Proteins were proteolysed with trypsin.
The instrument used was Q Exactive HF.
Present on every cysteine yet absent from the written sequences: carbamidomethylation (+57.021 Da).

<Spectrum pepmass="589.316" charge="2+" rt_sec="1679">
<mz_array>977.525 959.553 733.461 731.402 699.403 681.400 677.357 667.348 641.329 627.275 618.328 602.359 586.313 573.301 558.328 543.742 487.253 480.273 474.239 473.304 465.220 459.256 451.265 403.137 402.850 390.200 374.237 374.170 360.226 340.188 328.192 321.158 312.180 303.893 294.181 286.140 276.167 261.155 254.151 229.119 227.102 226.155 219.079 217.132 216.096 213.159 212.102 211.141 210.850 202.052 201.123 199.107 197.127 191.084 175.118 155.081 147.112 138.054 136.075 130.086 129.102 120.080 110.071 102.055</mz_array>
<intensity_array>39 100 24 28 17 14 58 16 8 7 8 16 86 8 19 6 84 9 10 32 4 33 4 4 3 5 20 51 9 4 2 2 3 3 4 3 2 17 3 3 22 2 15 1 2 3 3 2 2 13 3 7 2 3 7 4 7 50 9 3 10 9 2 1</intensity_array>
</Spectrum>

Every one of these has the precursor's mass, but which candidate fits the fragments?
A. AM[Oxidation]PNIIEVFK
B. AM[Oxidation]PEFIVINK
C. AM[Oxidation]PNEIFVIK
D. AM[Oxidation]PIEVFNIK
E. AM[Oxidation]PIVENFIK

B, AM[Oxidation]PEFIVINK. Series b and y, matched ions: 5 for A, 8 for B, 4 for C, 5 for D and 4 for E.

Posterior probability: 0.99
Labelled peaks: 959.553 y8, 487.253 int. PEFI, 374.170 int. PEF, 473.304 y4, 733.461 y6, 374.237 y3, 261.155 y2, 699.403 int. PEFIVI, 219.079 b2, 129.102 y1-H2O, 360.226 int. FIV, 480.273 y8++, 120.080 imm F, 641.329 b6-CH4SO, 147.112 y1, 390.200 int. EFI, 155.081 b2-CH4SO, 130.086 y1-NH3, 191.084 a2, 102.055 imm E